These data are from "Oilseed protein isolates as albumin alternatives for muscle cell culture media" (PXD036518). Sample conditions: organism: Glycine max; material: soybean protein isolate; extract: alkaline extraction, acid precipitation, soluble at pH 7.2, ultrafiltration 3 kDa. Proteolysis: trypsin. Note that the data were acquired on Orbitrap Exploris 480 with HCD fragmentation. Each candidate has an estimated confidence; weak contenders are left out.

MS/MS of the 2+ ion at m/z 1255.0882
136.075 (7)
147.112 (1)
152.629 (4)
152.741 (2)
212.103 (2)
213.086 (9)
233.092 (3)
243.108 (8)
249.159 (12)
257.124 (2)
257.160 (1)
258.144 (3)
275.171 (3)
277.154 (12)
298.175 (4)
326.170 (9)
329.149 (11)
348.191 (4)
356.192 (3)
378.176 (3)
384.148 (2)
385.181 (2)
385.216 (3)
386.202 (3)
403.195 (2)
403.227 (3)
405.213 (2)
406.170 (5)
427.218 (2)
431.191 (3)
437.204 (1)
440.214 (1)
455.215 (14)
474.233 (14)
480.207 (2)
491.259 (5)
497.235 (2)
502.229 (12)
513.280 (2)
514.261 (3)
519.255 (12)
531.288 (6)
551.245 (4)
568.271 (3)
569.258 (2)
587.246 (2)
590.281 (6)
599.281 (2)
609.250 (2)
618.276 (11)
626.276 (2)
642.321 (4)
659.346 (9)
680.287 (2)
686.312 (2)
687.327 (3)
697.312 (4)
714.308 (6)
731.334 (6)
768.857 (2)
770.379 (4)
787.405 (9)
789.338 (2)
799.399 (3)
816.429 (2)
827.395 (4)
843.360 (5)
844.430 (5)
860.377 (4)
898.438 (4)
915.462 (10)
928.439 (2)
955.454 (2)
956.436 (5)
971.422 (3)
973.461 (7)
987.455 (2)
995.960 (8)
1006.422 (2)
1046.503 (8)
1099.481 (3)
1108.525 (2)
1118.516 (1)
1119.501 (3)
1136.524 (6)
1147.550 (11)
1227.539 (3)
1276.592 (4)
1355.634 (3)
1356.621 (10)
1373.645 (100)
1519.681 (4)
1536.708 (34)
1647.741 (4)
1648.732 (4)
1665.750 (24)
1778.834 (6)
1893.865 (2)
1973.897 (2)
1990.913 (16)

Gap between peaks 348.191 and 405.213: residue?
They sit 57.022 apart, and that matches glycine (G) (residue mass 57.021).

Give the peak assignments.
y1 (147.11); y2 (275.17); y3 (403.23); y4 (531.29); y5 (659.35); y6 (787.41); y7 (915.46); y8 (1046.50); y9 (1147.55); y10 (1276.59); y11 (1373.65); y11 2+ (687.33); y12 (1536.71); y12 2+ (768.86); y13 (1665.75); y14 (1778.83); y15 (1893.87); y16 (1990.91); y16 2+ (995.96); b2 (277.15); b3 (348.19); b4 (405.21); b5 (519.26); b7 (731.33); b9 (973.46); b10 (1136.52); y2-H2O (257.16); y2-NH3 (258.14); y3-H2O (385.22); y3-NH3 (386.20); y4-H2O (513.28); y4-NH3 (514.26); y5-NH3 (642.32); y6-NH3 (770.38); y7-NH3 (898.44); y11-H2O (1355.63); y11-NH3 (1356.62); y12-NH3 (1519.68); y13-H2O (1647.74); y13-NH3 (1648.73); y16-NH3 (1973.90); y16-NH3 2+ (987.46); b5-NH3 (502.23); b6-NH3 (599.28); b7-NH3 (714.31); b8-NH3 (827.40); b9-H2O (955.45); b9-NH3 (956.44); b10-H2O (1118.52); b10-NH3 (1119.50); a2 (249.16); a5 (491.26); a10 (1108.53); internal NP (212.10); internal PD (213.09); internal AGN (243.11); internal QQ (257.12); internal PDI (326.17); internal LAGN (356.19); internal GNPD (384.15); internal QQQ (385.18); internal NPDI (440.21); internal PDIE (455.22); internal PETMQ (587.25); internal PDIEY (618.28); imm(Y) (136.08)

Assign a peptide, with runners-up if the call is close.
YLAGNPDIEYPETMQQQQQQK [very strong]

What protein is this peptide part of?
Glycinin G4 (GY4, P02858, Glycine max), residues 188 to 208.

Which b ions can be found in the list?
b2, b3, b4, b5, b7, b9 and b10.